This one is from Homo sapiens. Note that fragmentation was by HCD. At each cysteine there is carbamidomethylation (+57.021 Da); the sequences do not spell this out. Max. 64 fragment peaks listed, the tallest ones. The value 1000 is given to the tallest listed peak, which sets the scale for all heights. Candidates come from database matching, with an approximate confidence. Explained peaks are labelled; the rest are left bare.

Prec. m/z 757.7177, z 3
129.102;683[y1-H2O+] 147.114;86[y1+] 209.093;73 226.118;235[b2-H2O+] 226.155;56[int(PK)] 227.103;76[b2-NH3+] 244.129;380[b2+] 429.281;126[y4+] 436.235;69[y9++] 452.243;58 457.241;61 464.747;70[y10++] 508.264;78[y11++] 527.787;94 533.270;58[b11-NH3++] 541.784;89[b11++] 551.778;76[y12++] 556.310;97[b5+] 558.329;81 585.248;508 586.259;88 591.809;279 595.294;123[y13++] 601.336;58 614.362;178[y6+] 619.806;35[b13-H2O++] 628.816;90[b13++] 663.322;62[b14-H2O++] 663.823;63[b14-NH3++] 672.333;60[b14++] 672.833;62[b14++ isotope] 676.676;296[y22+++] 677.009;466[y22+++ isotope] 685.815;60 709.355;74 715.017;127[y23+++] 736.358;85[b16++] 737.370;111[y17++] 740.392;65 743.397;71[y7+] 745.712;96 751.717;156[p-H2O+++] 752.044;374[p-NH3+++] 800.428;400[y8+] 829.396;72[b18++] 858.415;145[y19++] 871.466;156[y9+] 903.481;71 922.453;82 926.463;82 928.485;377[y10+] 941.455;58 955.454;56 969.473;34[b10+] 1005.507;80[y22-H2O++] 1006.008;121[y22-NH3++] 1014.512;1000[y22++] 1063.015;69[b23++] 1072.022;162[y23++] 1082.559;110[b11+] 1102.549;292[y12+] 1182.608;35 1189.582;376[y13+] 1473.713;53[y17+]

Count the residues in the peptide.
It contains 24 residues.

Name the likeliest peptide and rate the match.
KDPSKNQGGGLSSSGAGEGQGPKK (0.99)